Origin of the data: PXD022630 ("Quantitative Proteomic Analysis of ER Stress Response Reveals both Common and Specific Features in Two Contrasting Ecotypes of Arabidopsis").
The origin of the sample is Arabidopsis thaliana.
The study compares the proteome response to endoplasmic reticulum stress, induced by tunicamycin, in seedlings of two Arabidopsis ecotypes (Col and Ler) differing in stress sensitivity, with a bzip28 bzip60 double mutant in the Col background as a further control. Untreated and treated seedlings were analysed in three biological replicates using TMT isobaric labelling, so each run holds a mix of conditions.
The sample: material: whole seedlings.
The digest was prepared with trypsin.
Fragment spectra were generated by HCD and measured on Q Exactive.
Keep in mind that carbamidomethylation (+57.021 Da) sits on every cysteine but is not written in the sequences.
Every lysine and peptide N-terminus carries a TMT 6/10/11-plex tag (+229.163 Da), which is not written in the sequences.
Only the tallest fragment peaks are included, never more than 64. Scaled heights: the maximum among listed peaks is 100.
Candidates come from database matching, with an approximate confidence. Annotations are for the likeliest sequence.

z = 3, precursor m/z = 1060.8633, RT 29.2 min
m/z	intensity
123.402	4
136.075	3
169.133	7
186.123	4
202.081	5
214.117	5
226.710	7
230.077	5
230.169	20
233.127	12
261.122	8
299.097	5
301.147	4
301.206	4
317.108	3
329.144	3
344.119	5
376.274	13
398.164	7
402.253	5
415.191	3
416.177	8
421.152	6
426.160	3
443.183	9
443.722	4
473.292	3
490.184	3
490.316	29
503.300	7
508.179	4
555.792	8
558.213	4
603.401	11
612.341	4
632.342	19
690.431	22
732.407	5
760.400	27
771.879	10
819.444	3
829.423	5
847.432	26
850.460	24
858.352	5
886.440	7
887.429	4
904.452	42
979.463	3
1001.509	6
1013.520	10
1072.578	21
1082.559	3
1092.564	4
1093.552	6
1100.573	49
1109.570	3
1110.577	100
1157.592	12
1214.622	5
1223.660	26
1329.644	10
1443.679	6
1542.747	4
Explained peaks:
376.274 y1
490.316 y2
603.401 y3
690.431 y4
850.460 y5
1013.520 y6
1110.577 y7
555.792 y7 2+
1223.660 y8
301.206 b1
402.253 b2
503.300 b3
632.342 b4
760.400 b5
847.432 b6
904.452 b7
1001.509 b8
1100.573 b9
1157.592 b10
1214.622 b11
1329.644 b12
1443.679 b13
1542.747 b14
473.292 y2-NH3
1092.564 y7-H2O
1093.552 y7-NH3
829.423 b6-H2O
886.440 b7-H2O
887.429 b7-NH3
1082.559 b9-H2O
732.407 a5
819.444 a6
1072.578 a9
186.123 int NV-CO
202.081 int SN
214.117 int NV
230.077 int DN
233.127 int PY-CO
261.122 int PY
299.097 int DSN-H2O
301.147 int SNV
317.108 int DSN
329.144 int DNV
344.119 int GGDN
416.177 int NVDS
421.152 int PYC
508.179 int PYCS
136.075 immonium Y
230.169 intact tag
Best hit: ATTEQSGPVGGDNVDSNVLPYCSINK - 0.99
Modifications: only the fixed ones
Molecular formula: C129[13C]8H220N34[15N]2O48S
Calculated monoisotopic mass: 3179.5811 Da
Mass error: -4.1 ppm
Share of listed intensity explained: 89%
Backbone bonds with an ion: 22 of 25
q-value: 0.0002
Precursor neutral mass: 3179.568 Da
Residues whose order the peaks leave open: D15-V18